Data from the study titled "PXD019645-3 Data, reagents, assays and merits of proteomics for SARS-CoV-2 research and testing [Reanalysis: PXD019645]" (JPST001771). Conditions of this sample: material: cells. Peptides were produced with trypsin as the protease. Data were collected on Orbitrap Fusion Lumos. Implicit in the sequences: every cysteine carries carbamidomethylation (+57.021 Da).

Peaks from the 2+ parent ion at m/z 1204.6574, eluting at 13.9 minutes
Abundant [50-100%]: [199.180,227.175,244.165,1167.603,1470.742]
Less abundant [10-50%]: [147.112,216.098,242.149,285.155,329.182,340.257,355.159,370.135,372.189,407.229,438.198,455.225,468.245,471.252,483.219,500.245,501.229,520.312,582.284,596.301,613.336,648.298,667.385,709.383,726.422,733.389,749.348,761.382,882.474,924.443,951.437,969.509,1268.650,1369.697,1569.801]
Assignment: LIIQSNGLVTTTPTSSQFLYPK 99%
Formula: C110H178N26O34 | Monoisotopic mass: 2407.2999 Da | Bonds covered: 15 of 21 | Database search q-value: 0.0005 | Stretches of unproven order: Q4-G7, P13-T14, S16-Q17
Interpreted peaks:
ion	m/z
y_1 +K	147.112
y_2 +P	244.165
y_3 +Y	407.229
y_4 +L	520.312
y_5 +F	667.385
y_7 +SQ	882.474
y_8 +S	969.509
y_10 +PT	1167.603
y_11 +T	1268.650
y_12 +T	1369.697
y_13 +T	1470.742
y_14 +V	1569.801
b_2 +LI	227.175
b_3 +I	340.257
b_7	726.422
b_7-NH3	709.383
a_2	199.180
internal QS	216.098
internal IQ	242.149
internal NGL	285.155
internal IQS	329.182
internal SNGL	372.189
internal PTSSQ	501.229
internal PTSSQF	648.298